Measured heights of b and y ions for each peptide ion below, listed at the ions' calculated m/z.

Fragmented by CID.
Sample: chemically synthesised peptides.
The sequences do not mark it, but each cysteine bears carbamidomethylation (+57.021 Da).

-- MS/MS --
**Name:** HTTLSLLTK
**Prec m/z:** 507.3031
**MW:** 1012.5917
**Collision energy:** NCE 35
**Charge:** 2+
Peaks
147.113 (2) = y1, 227.126 (1) = b4(2+), 237.668 (1) = y4(2+), 239.114 (37) = b2,
248.160 (15) = y2, 281.184 (1) = y5(2+), 327.184 (1) = b6(2+), 337.726 (1) = y6(2+),
340.162 (1) = b3, 361.245 (5) = y3, 383.727 (1) = b7(2+), 388.250 (1) = y7(2+),
434.250 (4) = b8(2+), 438.774 (1) = y8(2+), 453.246 (2) = b4, 474.329 (4) = y4,
540.278 (3) = b5, 561.361 (6) = y5, 653.362 (8) = b6, 674.445 (12) = y6,
766.446 (16) = b7, 775.492 (100) = y7, 867.493 (14) = b8, 876.540 (66) = y8

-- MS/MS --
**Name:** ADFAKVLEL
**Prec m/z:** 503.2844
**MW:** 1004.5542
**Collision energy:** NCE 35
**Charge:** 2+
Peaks
187.071 (14) = b2, 261.145 (26) = y2, 267.140 (1) = b5(2+), 301.200 (1) = y5(2+),
334.140 (14) = b3, 373.216 (1) = b7(2+), 374.229 (10) = y3, 405.177 (16) = b4,
410.252 (56) = y7(2+), 437.737 (32) = b8(2+), 467.766 (2) = y8(2+), 473.297 (15) = y4,
533.272 (10) = b5, 601.392 (27) = y5, 632.340 (13) = b6, 672.429 (31) = y6,
745.424 (85) = b7, 819.497 (43) = y7, 874.467 (100) = b8, 934.524 (1) = y8

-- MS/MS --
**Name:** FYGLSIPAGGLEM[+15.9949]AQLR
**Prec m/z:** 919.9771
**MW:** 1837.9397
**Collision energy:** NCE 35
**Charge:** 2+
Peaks
288.203 (1) = y2, 311.139 (1) = b2, 368.160 (3) = b3, 416.262 (1) = y3,
467.245 (1) = y8(2+), 481.245 (2) = b4, 487.299 (1) = y4, 495.755 (1) = y9(2+),
531.274 (1) = y10(2+), 568.277 (2) = b5, 579.800 (2) = y11(2+), 634.334 (1) = y5,
636.342 (3) = y12(2+), 679.858 (1) = y13(2+), 681.361 (11) = b6, 736.401 (1) = y14(2+),
763.377 (2) = y6, 764.911 (4) = y15(2+), 778.413 (1) = b7, 849.451 (1) = b8,
876.461 (1) = y7, 906.472 (1) = b9, 933.482 (2) = y8, 963.493 (1) = b10,
990.504 (4) = y9, 1061.541 (1) = y10, 1076.578 (1) = b11, 1158.594 (100) = y11,
1205.620 (1) = b12, 1271.678 (4) = y12, 1352.656 (1) = b13, 1358.710 (5) = y13,
1423.693 (1) = b14, 1471.794 (1) = y14, 1528.815 (1) = y15, 1551.751 (1) = b15,
1664.835 (1) = b16

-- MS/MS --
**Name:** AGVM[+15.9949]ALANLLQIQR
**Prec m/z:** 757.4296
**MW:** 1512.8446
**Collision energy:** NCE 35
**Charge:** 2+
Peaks
228.134 (1) = b3, 303.178 (21) = y2, 375.170 (5) = b4, 416.262 (49) = y3,
446.207 (7) = b5, 478.288 (1) = y8(2+), 544.320 (100) = y4, 559.291 (23) = b6,
570.348 (2) = y10(2+), 630.328 (23) = b7, 643.866 (14) = y11(2+), 657.404 (53) = y5,
693.400 (4) = y12(2+), 721.911 (1) = y13(2+), 744.371 (4) = b8, 770.488 (19) = y6,
857.455 (25) = b9, 884.531 (61) = y7, 955.568 (77) = y8, 970.539 (49) = b10,
1068.652 (23) = y9, 1098.598 (36) = b11, 1139.690 (17) = y10, 1211.682 (27) = b12,
1286.725 (1) = y11, 1339.740 (19) = b13, 1385.793 (1) = y12

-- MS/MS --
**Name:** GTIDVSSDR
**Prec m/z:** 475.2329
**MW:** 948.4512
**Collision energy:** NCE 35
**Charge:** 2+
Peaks
159.076 (5) = b2, 175.119 (2) = y1, 272.160 (3) = b3, 282.143 (1) = y5(2+),
290.146 (4) = y2, 377.178 (28) = y3, 387.187 (21) = b4, 396.198 (49) = y7(2+),
446.722 (2) = y8(2+), 464.210 (100) = y4, 486.256 (41) = b5, 563.278 (32) = y5,
573.288 (12) = b6, 660.320 (3) = b7, 678.305 (59) = y6, 775.347 (1) = b8,
791.389 (19) = y7

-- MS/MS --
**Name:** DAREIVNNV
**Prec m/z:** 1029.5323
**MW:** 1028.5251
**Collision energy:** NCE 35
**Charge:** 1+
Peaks
343.172 (1) = b3, 346.172 (1) = y3, 445.241 (1) = y4, 472.215 (2) = b4,
558.325 (1) = y5, 585.299 (1) = b5, 684.367 (2) = b6, 798.410 (6) = b7,
843.468 (3) = y7, 912.453 (8) = b8, 914.505 (100) = y8

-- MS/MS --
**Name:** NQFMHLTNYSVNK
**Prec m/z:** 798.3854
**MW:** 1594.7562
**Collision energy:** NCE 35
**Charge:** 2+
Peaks
243.109 (12) = b2, 261.156 (14) = y2, 360.224 (7) = y3, 362.685 (1) = y6(2+),
390.177 (42) = b3, 413.209 (1) = y7(2+), 447.256 (15) = y4, 521.218 (8) = b4,
538.280 (10) = y9(2+), 575.261 (2) = b9(2+), 603.800 (5) = y10(2+), 610.320 (19) = y5,
618.777 (2) = b10(2+), 658.277 (24) = b5, 668.311 (10) = b11(2+), 677.335 (41) = y11(2+),
724.362 (20) = y6, 725.333 (19) = b12(2+), 741.364 (17) = y12(2+), 771.361 (52) = b6,
825.410 (57) = y7, 872.408 (18) = b7, 938.494 (53) = y8, 986.451 (16) = b8,
1075.553 (100) = y9, 1149.515 (39) = b9, 1206.594 (48) = y10, 1236.547 (21) = b10,
1335.615 (24) = b11, 1353.662 (34) = y11, 1449.658 (13) = b12

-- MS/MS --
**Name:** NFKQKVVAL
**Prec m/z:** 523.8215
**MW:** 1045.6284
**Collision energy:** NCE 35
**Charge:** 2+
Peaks
203.139 (53) = y2, 259.640 (1) = b4(2+), 262.119 (49) = b2, 302.207 (15) = y3,
323.687 (1) = b5(2+), 329.218 (1) = y6(2+), 373.221 (29) = b6(2+), 390.214 (11) = b3,
393.266 (80) = y7(2+), 401.276 (34) = y4, 422.756 (84) = b7(2+), 458.274 (92) = b8(2+),
466.800 (100) = y8(2+), 518.272 (8) = b4, 529.371 (13) = y5, 646.367 (20) = b5,
657.429 (69) = y6, 745.436 (52) = b6, 785.524 (96) = y7, 844.504 (80) = b7,
915.541 (7) = b8, 932.593 (2) = y8

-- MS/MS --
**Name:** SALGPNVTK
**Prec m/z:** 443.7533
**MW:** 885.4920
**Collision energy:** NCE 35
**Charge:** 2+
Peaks
147.113 (2) = y1, 159.076 (17) = b2, 231.140 (1) = y4(2+), 248.160 (7) = y2,
272.160 (20) = b3, 279.666 (1) = y5(2+), 329.182 (14) = b4, 347.229 (1) = y3,
364.719 (100) = y7(2+), 400.237 (3) = y8(2+), 426.235 (4) = b5, 461.272 (1) = y4,
540.278 (1) = b6, 558.325 (28) = y5, 615.346 (77) = y6, 639.346 (5) = b7,
728.430 (60) = y7, 740.394 (5) = b8, 799.467 (1) = y8

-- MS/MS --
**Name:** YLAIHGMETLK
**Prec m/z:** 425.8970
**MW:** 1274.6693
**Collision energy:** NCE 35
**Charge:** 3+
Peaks
147.113 (6) = y1, 181.126 (1) = y3(2+), 245.647 (1) = y4(2+), 260.197 (6) = y2,
277.155 (62) = b2, 299.671 (9) = b5(2+), 311.167 (1) = y5(2+), 328.182 (1) = b6(2+),
348.192 (5) = b3, 361.245 (3) = y3, 393.702 (1) = b7(2+), 408.208 (65) = y7(2+),
458.223 (1) = b8(2+), 461.276 (1) = b4, 464.750 (17) = y8(2+), 490.287 (3) = y4,
508.747 (3) = b9(2+), 556.810 (100) = y10(2+), 565.289 (2) = b10(2+), 598.335 (1) = b5,
621.328 (2) = y5, 655.356 (1) = b6, 678.349 (20) = y6, 786.397 (1) = b7,
815.408 (5) = y7, 915.439 (1) = b8, 928.492 (1) = y8, 999.529 (1) = y9,
1016.487 (1) = b9

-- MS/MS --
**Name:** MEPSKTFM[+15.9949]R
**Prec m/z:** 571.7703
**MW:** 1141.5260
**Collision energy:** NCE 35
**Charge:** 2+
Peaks
175.119 (1) = y1, 261.090 (4) = b2, 285.639 (1) = y4(2+), 287.139 (1) = b5(2+),
322.154 (1) = y2, 349.686 (1) = y5(2+), 358.143 (1) = b3, 393.202 (1) = y6(2+),
441.729 (100) = y7(2+), 445.175 (1) = b4, 469.223 (1) = y3, 484.714 (1) = b8(2+),
506.250 (8) = y8(2+), 674.318 (1) = b6, 698.365 (2) = y5, 785.397 (2) = y6,
821.386 (1) = b7, 882.450 (17) = y7, 968.422 (1) = b8, 1011.493 (1) = y8

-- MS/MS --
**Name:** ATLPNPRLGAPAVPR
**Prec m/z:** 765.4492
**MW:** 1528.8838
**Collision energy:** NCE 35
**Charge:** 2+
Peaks
272.172 (23) = y2, 286.176 (1) = b3, 334.198 (2) = y7(2+), 371.240 (9) = y3,
383.229 (1) = b4, 432.259 (1) = b8(2+), 442.277 (2) = y4, 468.791 (4) = y9(2+),
496.288 (5) = b10(2+), 497.272 (2) = b5, 517.317 (46) = y10(2+), 539.330 (36) = y5,
574.338 (10) = y11(2+), 580.333 (8) = b12(2+), 594.325 (6) = b6, 610.367 (15) = y6,
622.865 (51) = y12(2+), 629.867 (7) = b13(2+), 667.389 (56) = y7, 678.393 (9) = b14(2+),
679.407 (30) = y13(2+), 750.426 (39) = b7, 780.473 (51) = y8, 863.510 (10) = b8,
920.531 (9) = b9, 936.574 (4) = y9, 991.568 (34) = b10, 1033.626 (8) = y10,
1088.621 (6) = b11, 1147.669 (2) = y11, 1159.658 (24) = b12, 1244.722 (3) = y12,
1258.727 (100) = b13, 1355.779 (18) = b14, 1357.806 (1) = y13